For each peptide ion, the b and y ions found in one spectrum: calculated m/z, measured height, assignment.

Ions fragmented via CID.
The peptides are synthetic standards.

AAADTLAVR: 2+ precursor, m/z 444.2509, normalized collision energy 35
143.081	200	b2
175.119	100	y1
214.119	100	b3
274.187	190	y2
329.146	210	b4
345.224	450	y3
373.214	80	y7^2+
408.732	80	y8^2+
430.193	170	b5
458.309	240	y4
543.277	280	b6
559.356	310	y5
614.314	140	b7
674.383	420	y6
713.383	170	b8
745.420	999	y7
816.457	30	y8

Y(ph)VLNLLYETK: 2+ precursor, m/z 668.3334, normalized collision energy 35
248.160	100	y2
327.179	10	y5^2+
343.105	410	b2
377.203	230	y3
456.189	240	b3
497.284	20	y8^2+
540.266	849	y4
570.232	190	b4
653.350	879	y5
683.316	589	b5
766.435	410	y6
796.400	519	b6
880.477	719	y7
959.464	280	b7
993.562	999	y8
1088.506	190	b8
1092.630	10	y9
1189.554	90	b9

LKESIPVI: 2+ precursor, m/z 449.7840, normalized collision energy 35
132.102	60	y1
231.170	30	y2
242.186	60	b2
328.223	999	y3
334.703	60	b6^2+
371.229	80	b3
384.237	220	b7^2+
393.242	50	y7^2+
441.307	290	y4
458.261	50	b4
571.345	979	b5
657.382	70	y6
668.398	40	b6
767.466	509	b7
785.477	30	y7

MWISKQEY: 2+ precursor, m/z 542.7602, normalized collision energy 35
182.081	80	y1
311.124	10	y2
318.127	669	b2
431.211	170	b3
439.182	30	y3
452.223	100	b7^2+
477.240	60	y7^2+
518.243	50	b4
567.277	80	y4
646.338	20	b5
654.309	480	y5
767.393	999	y6
774.397	60	b6
903.439	200	b7
953.473	90	y7

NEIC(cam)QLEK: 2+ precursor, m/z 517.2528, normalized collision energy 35
244.093	340	b2
276.155	60	y2
339.168	30	y5^2+
357.177	330	b3
389.239	40	y3
395.710	30	y6^2+
460.231	30	y7^2+
645.266	10	b5
677.329	639	y5
758.350	60	b6
790.413	999	y6
887.393	90	b7

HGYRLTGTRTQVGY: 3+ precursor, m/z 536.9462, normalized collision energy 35
182.081	40	y1
195.088	20	b2
239.103	60	y2
257.630	20	b4^2+
364.696	20	b6^2+
521.781	30	b9^2+
572.305	20	b10^2+
626.344	20	y11^2+
636.334	80	b11^2+
685.868	130	b12^2+
707.875	180	y12^2+
714.379	390	b13^2+
723.378	30	y6
728.384	10	b6
736.386	999	y13^2+
881.448	20	y8

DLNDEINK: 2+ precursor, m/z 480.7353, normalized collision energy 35
147.113	30	y1
229.118	250	b2
261.156	100	y2
343.161	50	b3
366.680	60	y6^2+
374.240	70	y3
423.222	60	y7^2+
458.188	70	b4
503.282	80	y4
587.231	60	b5
618.309	200	y5
700.315	100	b6
732.352	999	y6
814.358	70	b7

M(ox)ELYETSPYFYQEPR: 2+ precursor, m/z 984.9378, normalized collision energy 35
390.169	110	b3
401.214	40	y3
529.273	70	y4
553.233	60	b4
682.275	100	b5
692.336	270	y5
783.323	120	b6
790.357	10	y12^2+
839.405	140	y6
846.899	20	y13^2+
870.355	190	b7
967.408	40	b8
1002.468	30	y7
1099.521	999	y8
1130.471	50	b9
1186.553	460	y9
1277.539	110	b10
1287.600	330	y10
1416.643	280	y11
1440.603	50	b11
1568.661	60	b12
1579.706	200	y12
1692.790	20	y13
1697.704	120	b13